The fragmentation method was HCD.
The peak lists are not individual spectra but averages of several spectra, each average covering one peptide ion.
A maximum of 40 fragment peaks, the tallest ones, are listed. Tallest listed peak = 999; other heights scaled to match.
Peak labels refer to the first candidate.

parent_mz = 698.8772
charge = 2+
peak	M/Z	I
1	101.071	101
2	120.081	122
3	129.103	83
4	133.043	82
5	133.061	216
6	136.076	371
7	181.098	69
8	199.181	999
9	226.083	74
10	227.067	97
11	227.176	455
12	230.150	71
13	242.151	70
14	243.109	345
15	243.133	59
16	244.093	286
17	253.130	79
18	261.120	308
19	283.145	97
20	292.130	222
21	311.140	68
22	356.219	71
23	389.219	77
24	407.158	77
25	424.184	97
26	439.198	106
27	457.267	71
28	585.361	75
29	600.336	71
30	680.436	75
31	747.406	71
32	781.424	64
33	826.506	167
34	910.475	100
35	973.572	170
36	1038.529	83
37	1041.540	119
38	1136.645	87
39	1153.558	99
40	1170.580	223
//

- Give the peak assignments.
  y1 133.061
y2 261.120
y3 424.184
y8 1041.540
y9 1170.580
b2 227.176
b3 356.219
b4 457.267
b5 585.361
b7 826.506
b8 973.572
b9 1136.645
y2-H2O 243.109
y2-NH3 244.093
y3-NH3 407.158
y9-NH3 1153.558
b6-H2O 680.436
a2 199.181
internal-TK 230.150
internal-LQ 242.151
internal-LE 243.133
internal-FY-CO 283.145
internal-YQ 292.130
internal-FY 311.140
internal-LQF 389.219
internal-QFY 439.198
immonium Q 101.071
immonium F 120.081
immonium Y 136.076

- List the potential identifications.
  LLETKLQFYQN
ID confidence: 0.99